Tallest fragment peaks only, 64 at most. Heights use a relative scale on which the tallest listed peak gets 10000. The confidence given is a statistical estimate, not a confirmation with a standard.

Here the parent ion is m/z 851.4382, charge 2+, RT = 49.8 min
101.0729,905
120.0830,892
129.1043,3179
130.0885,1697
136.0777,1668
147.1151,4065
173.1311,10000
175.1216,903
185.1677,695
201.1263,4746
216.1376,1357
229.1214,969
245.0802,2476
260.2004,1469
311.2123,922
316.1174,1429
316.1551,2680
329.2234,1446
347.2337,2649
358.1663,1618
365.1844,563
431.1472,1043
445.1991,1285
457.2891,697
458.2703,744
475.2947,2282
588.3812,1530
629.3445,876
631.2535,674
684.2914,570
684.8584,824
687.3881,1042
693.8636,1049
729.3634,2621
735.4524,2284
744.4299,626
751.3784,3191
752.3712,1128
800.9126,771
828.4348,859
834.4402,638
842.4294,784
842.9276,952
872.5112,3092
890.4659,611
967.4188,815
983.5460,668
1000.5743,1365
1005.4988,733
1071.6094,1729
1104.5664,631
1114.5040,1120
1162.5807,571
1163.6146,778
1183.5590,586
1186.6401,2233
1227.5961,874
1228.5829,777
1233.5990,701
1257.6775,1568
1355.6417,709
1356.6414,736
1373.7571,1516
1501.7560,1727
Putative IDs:
1. TVDEADAQHFIQSIK, probability 99%
Modifications: none
Monoisotopic mass: 1700.8370 Da
Mass error: +14.6 ppm
Intensity explained: 74%
Backbone bonds with an ion: 14 of 14
Protein: Putative translation regulator (yvyE, A0A1D2LSU4)
Residues whose order the peaks leave open: none
Ion assignments:
101.0729 Imm-Q
120.0830 Imm-F
129.1043 y1-H2O+
130.0885 y1-NH3+
147.1151 y1+
173.1311 a2+
201.1263 b2+
245.0802 internal-DE
260.2004 y2+
316.1174 internal-DEA
316.1551 b3+
329.2234 y3-H2O+
347.2337 y3+
431.1472 internal-DEAD
445.1991 b4+
458.2703 y4-NH3+
475.2947 y4+
588.3812 y5+
629.3445 y11++
684.2914 b7-H2O+
684.8584 y12-H2O++
693.8636 y12++
735.4524 y6+
751.3784 y13++
800.9126 y14++
842.4294 precursor-H2O++
842.9276 precursor-NH3++
872.5112 y7+
967.4188 b9+
983.5460 y8-NH3+
1000.5743 y8+
1071.6094 y9+
1114.5040 b10+
1186.6401 y10+
1257.6775 y11+
1355.6417 b12+
1356.6414 b12+ iso1
1501.7560 y13+

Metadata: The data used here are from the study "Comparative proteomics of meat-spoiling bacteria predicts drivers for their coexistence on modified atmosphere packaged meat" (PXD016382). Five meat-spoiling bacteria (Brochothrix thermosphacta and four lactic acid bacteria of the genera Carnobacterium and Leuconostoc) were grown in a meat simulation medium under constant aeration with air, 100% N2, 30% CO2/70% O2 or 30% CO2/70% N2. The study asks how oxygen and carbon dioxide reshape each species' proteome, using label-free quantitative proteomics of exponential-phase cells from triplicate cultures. The enzyme used for digestion was trypsin. Instrument: Q Exactive HF-X, HCD.